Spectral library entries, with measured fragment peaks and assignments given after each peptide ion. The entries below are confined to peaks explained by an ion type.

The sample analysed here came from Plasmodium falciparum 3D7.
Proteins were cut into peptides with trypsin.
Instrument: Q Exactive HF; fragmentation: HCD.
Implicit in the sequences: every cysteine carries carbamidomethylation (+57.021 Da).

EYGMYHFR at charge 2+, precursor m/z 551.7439
84.045 20 imm. E-H2O
102.055 21 a1
104.053 23 imm. M
110.072 52 imm. H
120.081 25 imm. F
136.076 100 imm. Y
175.119 45 y1
265.118 71 a2
275.103 28 b2-H2O
301.130 11 int. YH
311.658 16 y4^2
322.187 41 y2
332.124 12 b3-H2O
405.691 11 y6^2
442.221 10 y3-NH3
459.245 48 y3
622.309 60 y4
753.356 14 y5
793.352 9 y6-NH3
810.371 79 y6
Match confidence: confident

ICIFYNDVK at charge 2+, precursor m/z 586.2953
84.081 15 imm. K-NH3
86.097 100 imm. L/I
87.056 3 imm. N
120.081 15 imm. F
129.103 16 y1-H2O
130.087 8 y1-NH3
133.043 4 imm. C(cam)
136.076 12 imm. Y
147.113 12 y1
230.077 4 int. ND
246.127 22 a2
246.181 10 y2
261.159 6 int. IF
274.122 26 b2
283.144 4 int. FY-CO
311.138 4 int. FY
329.146 4 int. NDV
361.208 4 y3
393.141 10 int. YND
421.190 3 int. CIF
475.250 7 y4
540.209 8 int. FYND
638.316 9 y5
785.384 15 y6
898.470 10 y7
1058.496 4 y8
Match confidence: confident